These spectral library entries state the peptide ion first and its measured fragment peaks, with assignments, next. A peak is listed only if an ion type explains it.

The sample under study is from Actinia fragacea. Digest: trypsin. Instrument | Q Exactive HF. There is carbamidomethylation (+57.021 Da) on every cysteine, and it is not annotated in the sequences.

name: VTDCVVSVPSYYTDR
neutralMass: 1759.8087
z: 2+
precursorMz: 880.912
productMz: [133.042, 173.128, 175.118, 201.123, 232.111, 248.069, 260.105, 276.064, 298.139, 316.149, 359.173, 375.132, 377.111, 391.193, 446.205, 448.183, 458.168, 474.200, 476.179, 511.218, 547.252, 557.236, 575.247, 674.316, 743.335, 804.353, 883.390, 884.378, 901.401, 1000.470, 1069.489, 1087.502, 1186.569, 1285.640, 1445.666, 1560.691]
int: [0.04, 0.04, 0.19, 0.08, 0.04, 0.02, 0.06, 0.07, 0.04, 0.05, 0.05, 0.08, 0.09, 0.03, 0.01, 0.06, 0.04, 0.03, 0.18, 0.02, 0.07, 0.04, 0.14, 0.02, 0.04, 0.01, 0.02, 0.03, 1.00, 0.16, 0.02, 0.58, 0.50, 0.12, 0.02, 0.03]
ion: ["immonium C(cam)", "a2", "y1", "b2", "internal CV-CO", "internal DC-CO", "internal CV", "internal DC", "b3-H2O", "b3", "internal CVV", "internal DCV", "internal TDC", "y3", "internal CVVS", "a4", "b4-H2O", "internal DCVV", "b4", "internal PSYY", "a5", "b5-H2O", "b5", "b6", "b7-H2O", "y6", "y7-H2O", "y7-NH3", "y7", "y8", "y9-H2O", "y9", "y10", "y11", "y12", "y13"]
How sure: 0.99

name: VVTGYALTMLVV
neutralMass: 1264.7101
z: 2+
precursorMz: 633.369
productMz: [104.053, 118.086, 136.075, 171.149, 199.143, 217.154, 300.191, 322.138, 346.178, 393.176, 591.308, 704.394, 787.433, 805.442, 918.471, 936.483]
int: [0.64, 0.38, 0.17, 1.00, 0.59, 0.70, 0.10, 0.11, 0.15, 0.15, 0.15, 0.18, 0.75, 0.19, 0.46, 0.25]
ion: ["immonium M", "y1", "immonium Y", "a2", "b2", "y2", "b3", "internal TGY", "internal LTM", "internal TGYA", "b6", "b7", "b8-H2O", "b8", "b9-H2O", "b9"]
How sure: 0.90

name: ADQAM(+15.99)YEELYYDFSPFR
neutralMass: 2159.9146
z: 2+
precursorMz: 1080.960
productMz: [101.071, 136.075, 175.118, 187.071, 200.102, 219.079, 244.092, 283.111, 297.119, 311.105, 315.129, 347.137, 358.171, 368.154, 382.142, 386.166, 402.212, 419.238, 422.154, 440.147, 462.165, 469.201, 506.270, 515.189, 516.170, 533.200, 569.188, 632.262, 653.338, 668.266, 696.262, 761.309, 768.364, 825.301, 890.349, 931.427, 954.347, 979.422, 1048.963, 1094.491, 1207.575, 1318.605, 1319.610, 1336.617, 1447.642, 1465.659, 1628.721, 1711.758, 1775.762, 1782.797]
int: [0.36, 0.05, 0.13, 0.15, 0.06, 0.16, 0.09, 0.07, 0.08, 0.10, 0.53, 0.10, 0.08, 0.06, 0.09, 0.47, 0.11, 0.44, 0.05, 0.08, 0.11, 0.08, 0.43, 0.09, 0.07, 0.26, 0.05, 0.08, 0.79, 0.06, 0.12, 0.07, 0.45, 0.08, 0.05, 0.78, 0.09, 0.05, 0.08, 1.00, 0.59, 0.06, 0.08, 0.64, 0.08, 0.67, 0.73, 0.23, 0.13, 0.10]
ion: ["immonium Q", "immonium Y", "y1", "b2", "internal QA", "internal AM(+15.99)", "internal DQ", "internal M(+15.99)Y-CO", "b3-H2O", "internal M(+15.99)Y", "b3", "internal QAM(+15.99)", "a4", "b4-H2O", "internal AM(+15.99)Y", "b4", "y3-NH3", "y3", "internal YEE", "internal M(+15.99)YE", "internal DQAM(+15.99)", "b5-CH4SO", "y4", "b5-H2O", "b5-NH3", "b5", "internal M(+15.99)YEE", "b6-CH4SO", "y5", "a6", "b6", "b7-CH4SO", "y6", "b7", "b8-CH4SO", "y7", "b8", "y15-NH3++", "p-CH4SO++", "y8", "y9", "y10-H2O", "y10-H2O isotope", "y10", "y11-H2O", "y11", "y12", "y13-CH4SO", "y13", "y14-CH4SO"]
How sure: 0.99